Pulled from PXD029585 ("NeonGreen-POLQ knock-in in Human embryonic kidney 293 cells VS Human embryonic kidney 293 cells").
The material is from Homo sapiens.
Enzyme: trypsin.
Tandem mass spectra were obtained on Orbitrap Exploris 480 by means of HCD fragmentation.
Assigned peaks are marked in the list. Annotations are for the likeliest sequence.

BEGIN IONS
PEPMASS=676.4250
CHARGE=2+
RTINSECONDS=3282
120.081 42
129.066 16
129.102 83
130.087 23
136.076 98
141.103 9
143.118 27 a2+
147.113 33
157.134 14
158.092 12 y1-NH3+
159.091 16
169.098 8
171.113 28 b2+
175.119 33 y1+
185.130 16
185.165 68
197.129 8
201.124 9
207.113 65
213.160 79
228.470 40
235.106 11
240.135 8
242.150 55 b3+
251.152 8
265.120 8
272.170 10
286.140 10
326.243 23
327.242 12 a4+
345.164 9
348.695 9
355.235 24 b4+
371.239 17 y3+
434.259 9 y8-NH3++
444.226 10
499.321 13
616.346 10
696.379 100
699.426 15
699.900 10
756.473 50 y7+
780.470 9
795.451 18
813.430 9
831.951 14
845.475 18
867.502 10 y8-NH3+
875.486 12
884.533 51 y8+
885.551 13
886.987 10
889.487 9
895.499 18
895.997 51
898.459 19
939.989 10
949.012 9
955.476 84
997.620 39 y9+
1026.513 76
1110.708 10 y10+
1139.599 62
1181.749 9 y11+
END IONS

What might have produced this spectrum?
1) GIALLQGSLKPVR, almost certain

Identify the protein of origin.
DNA polymerase theta (POLQ, O75417), residues 504 to 516.

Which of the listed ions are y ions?
y1, y3, y7, y8, y9, y10 and y11.